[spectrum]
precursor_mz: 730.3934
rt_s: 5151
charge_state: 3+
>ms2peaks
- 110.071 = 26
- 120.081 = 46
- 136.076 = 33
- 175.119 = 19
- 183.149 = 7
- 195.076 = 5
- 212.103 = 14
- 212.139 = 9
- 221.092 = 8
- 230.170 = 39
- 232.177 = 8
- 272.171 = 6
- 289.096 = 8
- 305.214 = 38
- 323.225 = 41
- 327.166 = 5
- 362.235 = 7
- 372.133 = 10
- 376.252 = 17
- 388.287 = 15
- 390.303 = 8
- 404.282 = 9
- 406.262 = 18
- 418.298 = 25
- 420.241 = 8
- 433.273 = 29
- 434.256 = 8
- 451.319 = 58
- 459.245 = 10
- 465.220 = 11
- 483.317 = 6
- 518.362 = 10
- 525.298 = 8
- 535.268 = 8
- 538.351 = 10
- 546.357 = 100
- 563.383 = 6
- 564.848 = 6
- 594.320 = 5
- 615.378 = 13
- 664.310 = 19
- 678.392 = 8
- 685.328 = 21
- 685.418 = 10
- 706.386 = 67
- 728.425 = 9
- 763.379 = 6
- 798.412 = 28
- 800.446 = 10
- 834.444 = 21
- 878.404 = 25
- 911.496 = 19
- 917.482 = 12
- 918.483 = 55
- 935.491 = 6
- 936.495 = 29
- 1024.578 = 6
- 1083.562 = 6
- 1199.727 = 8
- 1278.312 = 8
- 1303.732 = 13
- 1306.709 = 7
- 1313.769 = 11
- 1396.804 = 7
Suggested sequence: [TMTpro]-GYC[Carbamidomethyl]LIINNHDFSK[TMTpro], confident
Calculated mass: 2188.1596 Da
Error: -0.6 ppm
Intensity explained: 28%
Bonds covered: 10 of 12
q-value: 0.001
Protein match: Caspase-8 (Casp8, O89110)
Protein positions: 236-248
Species: Mus musculus
Fragment assignments: 451.32 y1 +K[TMTpro]; 538.35 y2 +S; 685.42 y3 +F; 800.45 y4 +D; 362.24 b1 +[TMTpro]-G; 525.30 b2 +Y; 685.33 b3 +C[Carbamidomethyl]; 798.41 b4 +L; 911.50 b5 +I; 1024.58 b6 +I; 110.07 imm(H); 120.08 imm(F); 136.08 imm(Y); 305.21 cleaved tag

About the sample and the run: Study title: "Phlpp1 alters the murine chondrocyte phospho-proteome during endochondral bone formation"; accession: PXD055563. Organism of origin: Mus musculus. Sample conditions: material: chondrocytes; extract: total protein (unenriched); fraction: 01. The digest was prepared with trypsin. Instrument used: Orbitrap Fusion Lumos.